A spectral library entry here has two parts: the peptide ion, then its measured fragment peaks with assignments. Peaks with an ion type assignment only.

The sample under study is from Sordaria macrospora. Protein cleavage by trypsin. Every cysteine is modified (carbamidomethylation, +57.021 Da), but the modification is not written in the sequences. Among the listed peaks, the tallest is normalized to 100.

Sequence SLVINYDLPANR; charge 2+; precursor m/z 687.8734
136.075 6 imm(Y)
173.129 37 a2
175.119 6 y1
185.164 14 int LV-CO
201.123 74 b2
213.159 10 int LV
228.134 7 int IN
250.119 4 int NY-CO
278.114 4 int NY
282.180 4 b3-H2O
289.163 1 y2
300.191 52 b3
327.202 5 int VIN
360.197 1 y3
385.280 2 a4
393.140 2 int NYD
413.277 2 b4
440.222 7 y4-NH3
457.251 45 y4
481.738 1 y8(2+)
506.221 2 int INYD
510.294 4 b5-NH3
553.311 1 y5-NH3
570.336 53 y5
673.352 1 b6-NH3
685.361 37 y6
848.423 34 y7
962.466 100 y8
1075.552 54 y9
1174.624 11 y10
Assignment confidence: very strong